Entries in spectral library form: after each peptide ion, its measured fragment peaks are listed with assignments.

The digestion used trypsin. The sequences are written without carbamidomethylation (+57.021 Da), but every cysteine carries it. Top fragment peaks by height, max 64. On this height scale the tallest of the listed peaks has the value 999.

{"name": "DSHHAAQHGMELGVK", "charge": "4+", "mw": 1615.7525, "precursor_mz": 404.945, "mzs": [112.087,113.071,119.081,120.080,129.102,130.086,136.076,147.113,157.108,158.092,161.074,175.072,175.090,175.119,203.084,223.064,225.098,246.181,249.159,271.177,286.132,299.062,303.203,314.471,340.126,370.173,374.721,387.187,395.732,401.166,416.285,428.695,442.693,443.185,449.190,462.195,471.203,477.185,488.319,492.292,494.226,520.287,533.295,536.722,543.311,545.331,548.219,581.330,601.246,605.377,607.308,608.322,614.352,619.262,633.372,651.386,676.363,678.351,692.367,696.355,733.389,747.314,748.433,870.448], "intensities": [95,76,86,74,668,662,334,816,83,295,75,87,290,703,133,76,175,78,147,174,408,82,381,75,72,61,175,584,999,83,252,157,83,68,68,86,514,70,207,163,78,454,321,167,69,183,78,255,415,250,367,65,202,80,434,544,65,295,69,175,238,169,182,76], "ion": ["","","","","y1-H2O","y1-NH3","","y1","","","","a2","","","","","","y2","","","","","y3","b9(3+)","b3","","","","","b11(3+)","y4","","b8(2+)","","a4","b9-H2O(2+)","b9(2+)","b4","","","","","","b10(2+)","","y5","b5","","b11(2+)","","","","","b6","","","y6","","","","y7","b7","","y8"]}
Certainty: very high, 99%

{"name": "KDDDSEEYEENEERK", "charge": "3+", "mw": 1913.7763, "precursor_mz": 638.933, "mzs": [136.076,147.113,158.092,173.128,185.165,186.087,201.124,204.133,213.160,234.145,262.140,265.117,272.172,275.101,285.156,292.129,303.213,326.017,347.229,384.225,393.690,405.215,425.203,426.207,432.256,474.182,486.753,492.247,503.155,525.268,530.270,547.248,547.322,548.748,561.299,586.813,627.593,633.262,633.591,675.344,690.258,705.270,721.302,781.429,787.363,801.287,802.269,804.380,819.300,859.423,893.851,898.398,916.414,933.423,972.498,982.368,993.577,994.594,1059.529,1060.551,1096.482,1111.403,1225.534,1247.345], "intensities": [999,259,123,61,112,349,70,61,109,91,244,57,115,47,289,328,106,52,260,349,55,111,308,514,250,90,77,94,58,98,113,86,67,251,259,425,76,265,378,430,303,77,87,393,107,102,130,537,820,198,350,79,119,571,242,376,91,80,119,88,210,94,118,69], "ion": ["imm(Y)","y1","","","","","","","","","","","","","","","y2","","","","y6-H2O(2+)","","","","y3","b4","","","","","","","","y8(2+)","y4","","","p-NH3(3+)","p-NH3(3+)+i","y5","b6","","y11(2+)","","y6-NH3","b7-H2O","b7-NH3","y6","b7","","y14(2+)","","","y7","","b8","","","","","y8","b9","y9",""]}
Certainty: very high, 99%

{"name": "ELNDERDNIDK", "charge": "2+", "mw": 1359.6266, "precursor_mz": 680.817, "mzs": [86.099,89.062,117.092,129.100,130.086,133.080,147.113,177.111,197.124,215.135,215.143,215.148,225.124,244.127,260.191,262.138,422.154,445.216,472.207,489.262,515.211,535.252,553.242,553.268,585.223,600.317,663.330,743.304,744.280,760.378,841.324,854.385,856.368,858.361,872.352,872.414,873.392,889.446,951.389,968.377,968.441,970.398,972.364,972.411,973.410,986.419,1004.450,1053.509,1071.506,1072.486,1099.503,1100.529,1101.483,1118.492,1118.504,1118.534,1197.489,1214.503,1214.551,1216.535,1231.582,1341.671,1342.600,1360.627], "intensities": [40,59,27,49,26,31,62,28,62,144,49,26,27,41,33,194,46,44,49,71,48,31,34,44,35,40,56,35,27,40,27,27,42,28,26,36,35,84,32,63,75,50,32,35,58,154,48,35,58,28,41,35,75,31,41,98,79,57,80,27,57,36,197,999], "ion": ["imm(L/I)","","","","y1-NH3","","y1","","","a2","","","b2-H2O","y2-H2O","","y2","","y7(2+)","b4","y4","","","","","","","","","","","","","","","","y7-NH3","","y7","","","","","","","","b8","y8","","a9","","b9","","y9-NH3","","y9","","b10-NH3","","b10","","y10","","","p"]}
Certainty: very high, 99%